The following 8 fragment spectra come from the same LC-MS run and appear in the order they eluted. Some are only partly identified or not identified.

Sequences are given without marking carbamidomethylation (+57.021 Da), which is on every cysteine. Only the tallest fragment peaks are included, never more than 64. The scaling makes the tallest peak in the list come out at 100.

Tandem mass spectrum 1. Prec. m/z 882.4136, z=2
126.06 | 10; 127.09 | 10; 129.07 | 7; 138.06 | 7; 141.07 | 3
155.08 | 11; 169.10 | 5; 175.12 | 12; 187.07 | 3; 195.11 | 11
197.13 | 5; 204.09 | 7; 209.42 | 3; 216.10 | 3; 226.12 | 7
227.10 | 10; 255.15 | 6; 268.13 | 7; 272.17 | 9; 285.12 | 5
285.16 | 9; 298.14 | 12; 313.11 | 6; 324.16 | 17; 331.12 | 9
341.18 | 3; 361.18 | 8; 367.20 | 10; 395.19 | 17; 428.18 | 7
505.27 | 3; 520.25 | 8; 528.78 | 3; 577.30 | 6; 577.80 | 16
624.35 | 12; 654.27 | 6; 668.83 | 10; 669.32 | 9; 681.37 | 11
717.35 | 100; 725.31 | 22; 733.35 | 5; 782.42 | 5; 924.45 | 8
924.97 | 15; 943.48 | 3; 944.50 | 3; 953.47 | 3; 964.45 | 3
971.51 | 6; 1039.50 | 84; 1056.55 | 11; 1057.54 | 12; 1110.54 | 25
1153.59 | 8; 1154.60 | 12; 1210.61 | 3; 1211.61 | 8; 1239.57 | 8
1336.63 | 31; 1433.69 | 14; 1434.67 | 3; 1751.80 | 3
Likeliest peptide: AGSDPPEAPCTGPPSAPR (very high, 99%)
Mods: only the fixed ones
Monoisotopic mass: 1762.7944 Da
Matched intensity: 68%
Bonds covered: 12 of 17
Precursor neutral mass: 1762.813 Da
Peak identities: 175.12: y1; 272.17: y2; 624.35: y6; 681.37: y7; 782.42: y8; 1039.50: y10; 520.25: y10²⁺; 1110.54: y11; 1239.57: y12; 1336.63: y13; 668.83: y13²⁺; 1433.69: y14; 717.35: y14²⁺; 129.07: b2; 216.10: b3; 331.12: b4; 428.18: b5; 654.27: b7; 725.31: b8; 255.15: y2-NH3; 313.11: b4-H2O; 127.09: int. GP-CO; 155.08: int. GP; 169.10: int. AP; 195.11: int. PP; 227.10: int. PE; 298.14: int. PEA; 324.16: int. PPE; 395.19: int. PPEA

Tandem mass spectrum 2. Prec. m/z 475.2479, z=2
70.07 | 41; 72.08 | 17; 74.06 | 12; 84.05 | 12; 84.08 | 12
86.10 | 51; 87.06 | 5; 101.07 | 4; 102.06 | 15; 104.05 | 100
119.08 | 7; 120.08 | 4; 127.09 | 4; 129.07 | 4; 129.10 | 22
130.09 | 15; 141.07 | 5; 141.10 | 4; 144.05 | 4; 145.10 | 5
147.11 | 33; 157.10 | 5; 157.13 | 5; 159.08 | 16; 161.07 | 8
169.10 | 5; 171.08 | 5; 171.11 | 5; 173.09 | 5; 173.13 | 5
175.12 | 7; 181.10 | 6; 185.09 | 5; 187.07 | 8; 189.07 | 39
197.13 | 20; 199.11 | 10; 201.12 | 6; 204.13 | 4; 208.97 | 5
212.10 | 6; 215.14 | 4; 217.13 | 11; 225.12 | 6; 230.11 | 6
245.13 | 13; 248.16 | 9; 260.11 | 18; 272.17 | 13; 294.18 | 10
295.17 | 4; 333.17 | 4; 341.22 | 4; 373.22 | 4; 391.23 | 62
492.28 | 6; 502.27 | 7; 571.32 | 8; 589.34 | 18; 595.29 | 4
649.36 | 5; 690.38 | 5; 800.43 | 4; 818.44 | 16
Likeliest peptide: MGATPTPFK (very high, 99%)
Mods: none
Monoisotopic mass: 948.4739 Da
Matched intensity: 65%
Bonds covered: 8 of 8
Precursor neutral mass: 948.481 Da
Peak identities: 147.11: y1; 294.18: y2; 391.23: y3; 492.28: y4; 589.34: y5; 295.17: y5²⁺; 690.38: y6; 818.44: y8; 189.07: b2; 260.11: b3; 129.10: y1-H2O; 130.09: y1-NH3; 571.32: y5-H2O; 800.43: y8-H2O; 161.07: a2; 101.07: int. GA-CO; 129.07: int. GA; 145.10: int. AT-CO; 171.11: int. TP-CO; 173.09: int. AT; 181.10: int. TP-H2O; 199.11: int. TP; 212.10: int. GAT-H2O; 217.13: int. PF-CO; 230.11: int. GAT; 245.13: int. PF; 70.07: imm. P; 74.06: imm. T; 84.08: imm. K-NH3; 104.05: imm. M; 120.08: imm. F

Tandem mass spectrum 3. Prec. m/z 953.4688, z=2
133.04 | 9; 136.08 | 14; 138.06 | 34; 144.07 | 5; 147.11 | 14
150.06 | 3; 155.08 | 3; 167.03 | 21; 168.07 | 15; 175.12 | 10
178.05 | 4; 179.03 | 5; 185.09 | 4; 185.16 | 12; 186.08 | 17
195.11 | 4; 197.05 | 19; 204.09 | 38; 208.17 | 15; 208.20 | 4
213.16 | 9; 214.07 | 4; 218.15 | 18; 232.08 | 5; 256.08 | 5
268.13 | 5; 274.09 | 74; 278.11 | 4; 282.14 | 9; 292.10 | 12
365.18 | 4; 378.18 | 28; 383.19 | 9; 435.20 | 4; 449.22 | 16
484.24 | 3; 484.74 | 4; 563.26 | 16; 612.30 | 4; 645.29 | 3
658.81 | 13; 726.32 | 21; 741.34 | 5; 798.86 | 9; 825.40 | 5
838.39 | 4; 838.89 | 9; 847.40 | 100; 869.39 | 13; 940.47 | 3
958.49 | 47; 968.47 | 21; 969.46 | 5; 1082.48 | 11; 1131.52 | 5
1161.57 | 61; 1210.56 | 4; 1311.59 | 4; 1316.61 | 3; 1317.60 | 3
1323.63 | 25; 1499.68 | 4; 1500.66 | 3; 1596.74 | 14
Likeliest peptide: VLPPSTTQEQVYNACAK (very high, 99%)
Mods: only the fixed ones
Monoisotopic mass: 1904.9302 Da
Matched intensity: 40%
Bonds covered: 13 of 16
Precursor neutral mass: 1904.923 Da
Peak identities: 147.11: y1; 218.15: y2; 378.18: y3; 449.22: y4; 563.26: y5; 726.32: y6; 825.40: y7; 1082.48: y9; 1210.56: y10; 1311.59: y11; 1499.68: y13; 1596.74: y14; 798.86: y14²⁺; 847.40: y15²⁺; 213.16: b2; 741.34: y13-H2O²⁺; 838.39: y15-H2O²⁺; 838.89: y15-NH3²⁺; 185.16: a2; 282.14: int. PPS; 383.19: int. PPST; 484.24: int. PPSTT; 612.30: int. PPSTTQ; 133.04: imm. C(cam); 136.08: imm. Y

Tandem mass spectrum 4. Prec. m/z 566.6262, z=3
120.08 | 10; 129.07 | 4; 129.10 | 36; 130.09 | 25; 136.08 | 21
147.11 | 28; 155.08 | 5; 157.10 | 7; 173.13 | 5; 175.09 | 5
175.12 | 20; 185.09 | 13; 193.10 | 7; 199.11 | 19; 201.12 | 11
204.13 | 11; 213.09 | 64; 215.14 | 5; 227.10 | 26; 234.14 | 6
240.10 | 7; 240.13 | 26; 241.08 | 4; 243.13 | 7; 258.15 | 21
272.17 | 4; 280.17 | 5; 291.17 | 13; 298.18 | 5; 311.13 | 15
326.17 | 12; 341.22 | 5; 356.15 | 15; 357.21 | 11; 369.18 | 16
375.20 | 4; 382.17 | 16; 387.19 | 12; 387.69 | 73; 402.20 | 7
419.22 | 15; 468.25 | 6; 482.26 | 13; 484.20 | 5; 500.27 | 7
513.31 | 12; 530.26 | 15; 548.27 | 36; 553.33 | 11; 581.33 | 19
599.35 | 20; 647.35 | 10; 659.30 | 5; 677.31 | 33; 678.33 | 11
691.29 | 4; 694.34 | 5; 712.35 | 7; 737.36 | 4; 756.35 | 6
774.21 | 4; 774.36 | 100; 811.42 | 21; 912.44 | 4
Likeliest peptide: EKEIVPDIPEEQGSK (very high, 99%)
Mods: none
Monoisotopic mass: 1696.8519 Da
Matched intensity: 74%
Bonds covered: 12 of 14
Precursor neutral mass: 1696.857 Da
Peak identities: 147.11: y1; 234.14: y2; 291.17: y3; 419.22: y4; 548.27: y5; 677.31: y6; 774.36: y7; 387.69: y7²⁺; 258.15: b2; 387.19: b3; 500.27: b4; 599.35: b5; 811.42: b7; 129.10: y1-H2O; 130.09: y1-NH3; 402.20: y4-NH3; 530.26: y5-H2O; 659.30: y6-H2O; 756.35: y7-H2O; 712.35: y13-NH3²⁺; 240.13: b2-H2O; 369.18: b3-H2O; 185.09: b3-H2O²⁺; 482.26: b4-H2O; 581.33: b5-H2O; 199.11: int. PE-CO; 213.09: int. PD; 215.14: int. EI-CO; 227.10: int. PE; 243.13: int. EI; 326.17: int. PDI; 356.15: int. PEE; 484.20: int. PEEQ

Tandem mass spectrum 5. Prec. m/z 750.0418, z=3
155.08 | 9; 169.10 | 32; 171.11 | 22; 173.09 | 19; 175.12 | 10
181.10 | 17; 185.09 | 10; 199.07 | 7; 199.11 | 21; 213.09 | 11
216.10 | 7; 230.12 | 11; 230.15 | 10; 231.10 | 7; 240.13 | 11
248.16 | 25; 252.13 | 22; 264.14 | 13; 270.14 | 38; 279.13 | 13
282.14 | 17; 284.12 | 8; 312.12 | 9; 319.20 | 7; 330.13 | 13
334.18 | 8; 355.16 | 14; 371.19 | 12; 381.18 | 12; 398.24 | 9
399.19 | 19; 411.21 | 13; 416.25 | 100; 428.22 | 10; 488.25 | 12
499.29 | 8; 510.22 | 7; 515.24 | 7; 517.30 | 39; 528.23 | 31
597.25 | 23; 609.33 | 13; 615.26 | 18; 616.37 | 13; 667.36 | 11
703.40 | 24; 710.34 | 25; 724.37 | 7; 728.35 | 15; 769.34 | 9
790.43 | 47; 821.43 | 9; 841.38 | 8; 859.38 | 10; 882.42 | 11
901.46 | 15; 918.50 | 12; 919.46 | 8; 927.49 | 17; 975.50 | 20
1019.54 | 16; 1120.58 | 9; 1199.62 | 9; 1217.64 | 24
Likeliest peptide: APLAPDAPDAPAADPGPGPGPGSPR (high, 90%)
Mods: none
Monoisotopic mass: 2247.0920 Da
Matched intensity: 12%
Bonds covered: 7 of 24
Precursor neutral mass: 2247.104 Da
Peak identities: 175.12: y1; 667.36: y7; 334.18: y7²⁺; 724.37: y8; 821.43: y9; 411.21: y9²⁺; 975.50: y11; 488.25: y11²⁺; 169.10: b2; 919.46: b10
Probably mixed in: ATPATEESIMPTTQSSVTPATK (3+, m/z 750.04): 173.09: b2; 248.16: y2; 270.14: b3; 319.20: y3; 416.25: y4; 517.30: y5; 616.37: y6; 703.40: y7; 790.43: y8; 918.50: y9; 1019.54: y10; 1120.58: y11; 1217.64: y12

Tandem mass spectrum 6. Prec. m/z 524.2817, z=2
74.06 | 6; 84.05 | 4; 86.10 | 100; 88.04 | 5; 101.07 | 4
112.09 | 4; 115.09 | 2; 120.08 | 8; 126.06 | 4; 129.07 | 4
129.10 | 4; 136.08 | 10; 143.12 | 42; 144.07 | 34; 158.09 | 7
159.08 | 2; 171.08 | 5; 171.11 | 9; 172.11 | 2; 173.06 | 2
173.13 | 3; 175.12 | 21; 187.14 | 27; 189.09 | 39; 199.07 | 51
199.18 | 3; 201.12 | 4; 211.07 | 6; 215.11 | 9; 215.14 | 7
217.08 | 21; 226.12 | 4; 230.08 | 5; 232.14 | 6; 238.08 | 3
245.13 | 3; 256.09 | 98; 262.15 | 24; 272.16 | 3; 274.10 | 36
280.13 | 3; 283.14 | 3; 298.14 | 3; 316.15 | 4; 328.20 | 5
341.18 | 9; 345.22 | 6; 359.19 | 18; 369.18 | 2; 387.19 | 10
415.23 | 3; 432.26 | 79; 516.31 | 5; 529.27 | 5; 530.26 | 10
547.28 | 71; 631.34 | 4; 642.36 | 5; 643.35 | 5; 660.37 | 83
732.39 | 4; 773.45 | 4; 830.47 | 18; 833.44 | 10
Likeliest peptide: TLTTDVIER (moderate, 80%); alternatively none of these (very low, 20%)
Precursor neutral mass: 1046.549 Da
Peak identities: 175.12: y1; 516.31: y4; 732.39: y6; 833.44: y7; 215.14: b2; 158.09: y1-NH3; 74.06: a1; 187.14: a2; 84.05: imm. E-H2O; 86.10: imm. L/I; 88.04: imm. D; 112.09: imm. R-NH3

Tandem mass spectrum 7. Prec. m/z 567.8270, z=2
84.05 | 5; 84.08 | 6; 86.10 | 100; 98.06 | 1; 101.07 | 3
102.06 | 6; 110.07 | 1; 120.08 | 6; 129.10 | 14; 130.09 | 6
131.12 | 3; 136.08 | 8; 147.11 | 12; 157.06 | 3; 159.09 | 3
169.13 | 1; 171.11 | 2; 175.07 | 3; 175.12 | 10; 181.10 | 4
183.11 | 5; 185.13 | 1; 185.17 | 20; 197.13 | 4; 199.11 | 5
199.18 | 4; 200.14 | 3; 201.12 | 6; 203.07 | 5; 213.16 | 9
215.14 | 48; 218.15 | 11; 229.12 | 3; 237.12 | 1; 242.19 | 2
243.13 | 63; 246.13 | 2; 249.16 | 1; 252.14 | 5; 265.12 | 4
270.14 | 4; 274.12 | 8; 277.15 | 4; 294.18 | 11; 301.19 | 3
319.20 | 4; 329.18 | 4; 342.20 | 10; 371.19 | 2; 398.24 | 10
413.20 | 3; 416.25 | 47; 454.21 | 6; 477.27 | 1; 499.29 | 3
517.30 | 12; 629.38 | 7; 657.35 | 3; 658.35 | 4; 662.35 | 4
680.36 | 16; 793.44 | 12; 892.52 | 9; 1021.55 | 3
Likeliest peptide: IEVLYTPTAK (very high, 99%)
Mods: none
Monoisotopic mass: 1133.6332 Da
Matched intensity: 82%
Bonds covered: 9 of 9
Precursor neutral mass: 1133.639 Da
Peak identities: 147.11: y1; 218.15: y2; 319.20: y3; 416.25: y4; 517.30: y5; 680.36: y6; 793.44: y7; 892.52: y8; 1021.55: y9; 243.13: b2; 342.20: b3; 129.10: y1-H2O; 130.09: y1-NH3; 200.14: y2-H2O; 201.12: y2-NH3; 301.19: y3-H2O; 398.24: y4-H2O; 499.29: y5-H2O; 662.35: y6-H2O; 215.14: a2; 171.11: int. TP-CO; 181.10: int. TP-H2O; 185.17: int. VL-CO; 199.11: int. TP; 213.16: int. VL; 229.12: int. EV; 237.12: int. YT-CO; 249.16: int. LY-CO; 252.14: int. PTA-H2O; 265.12: int. YT; 270.14: int. PTA; 277.15: int. LY; 371.19: int. TPTA; 477.27: int. VLYT; 84.05: imm. E-H2O; 84.08: imm. K-NH3; 86.10: imm. L/I; 102.06: imm. E; 136.08: imm. Y

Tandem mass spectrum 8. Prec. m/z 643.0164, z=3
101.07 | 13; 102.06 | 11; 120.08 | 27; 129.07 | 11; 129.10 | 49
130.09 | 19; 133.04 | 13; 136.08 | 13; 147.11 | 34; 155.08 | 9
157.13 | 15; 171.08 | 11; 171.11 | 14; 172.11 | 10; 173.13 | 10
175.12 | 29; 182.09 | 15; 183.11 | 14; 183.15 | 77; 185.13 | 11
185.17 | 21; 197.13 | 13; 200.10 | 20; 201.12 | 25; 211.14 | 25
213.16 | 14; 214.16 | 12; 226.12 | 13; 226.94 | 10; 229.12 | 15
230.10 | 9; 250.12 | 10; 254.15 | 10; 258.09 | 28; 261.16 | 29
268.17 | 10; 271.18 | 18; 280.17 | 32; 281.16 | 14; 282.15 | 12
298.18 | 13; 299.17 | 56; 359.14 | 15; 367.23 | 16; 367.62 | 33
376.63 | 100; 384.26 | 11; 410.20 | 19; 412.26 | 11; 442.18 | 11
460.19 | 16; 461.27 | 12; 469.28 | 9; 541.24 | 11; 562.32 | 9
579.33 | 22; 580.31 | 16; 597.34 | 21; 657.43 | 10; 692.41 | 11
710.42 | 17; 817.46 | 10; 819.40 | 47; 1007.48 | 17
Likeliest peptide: QAVLGAGLPLSTPCTTVNK (very high, 99%)
Mods: only the fixed ones
Monoisotopic mass: 1926.0244 Da
Matched intensity: 48%
Bonds covered: 12 of 18
Precursor neutral mass: 1926.027 Da
Peak identities: 147.11: y1; 261.16: y2; 461.27: y4; 562.32: y5; 819.40: y7; 410.20: y7²⁺; 1007.48: y9; 200.10: b2; 299.17: b3; 412.26: b4; 469.28: b5; 597.34: b7; 710.42: b8; 129.10: y1-H2O; 130.09: y1-NH3; 182.09: b2-H2O; 281.16: b3-H2O; 282.15: b3-NH3; 579.33: b7-H2O; 580.31: b7-NH3; 692.41: b8-H2O; 101.07: a1; 172.11: a2; 271.18: a3; 384.26: a4; 268.17: int. GLP; 280.17: int. PLS-H2O; 298.18: int. PLS; 359.14: int. TPC; 460.19: int. TPCT; 133.04: imm. C(cam)

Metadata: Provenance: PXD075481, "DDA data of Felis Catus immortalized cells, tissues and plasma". In terms of species, the sample is from Felis catus. Recorded for this sample: material: brain tissue; health: healthy. Proteins were digested with trypsin. For these measurements the instrument was Q Exactive HF and fragmentation was done by HCD.